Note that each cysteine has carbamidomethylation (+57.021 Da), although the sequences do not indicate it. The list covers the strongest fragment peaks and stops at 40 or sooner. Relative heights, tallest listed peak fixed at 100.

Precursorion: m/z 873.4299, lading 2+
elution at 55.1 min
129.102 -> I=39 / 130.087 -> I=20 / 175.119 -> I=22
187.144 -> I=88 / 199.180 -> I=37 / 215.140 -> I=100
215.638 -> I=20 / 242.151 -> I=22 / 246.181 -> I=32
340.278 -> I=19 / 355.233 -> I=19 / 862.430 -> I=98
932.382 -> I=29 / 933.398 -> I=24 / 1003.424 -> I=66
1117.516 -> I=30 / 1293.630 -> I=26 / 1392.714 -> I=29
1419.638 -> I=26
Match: TLLSNTIASSMDEHAR (confidence 0.90)
Modifications: none
Molecular formula: C71H120N22O27S
Theoretical neutral mass: 1744.8414 Da
Precursor mass error: +2.2 ppm
Explained intensity: 41%
Source protein: tRNA N6-adenosine threonylcarbamoyltransferase (tsaD, A0A4Y4B9K2)
Observed mass: 1744.845 Da
Residues whose order the peaks leave open: T1-L2, L3-I7, S9-A15
Fragment assignments: 175.119 is y1, 187.144 is a2, 215.140 is b2, 932.382 is y8, 1003.424 is y9

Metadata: Derived from Microbacterium sp. Proteins were cut into peptides with trypsin. The instrument was Q Exactive HF.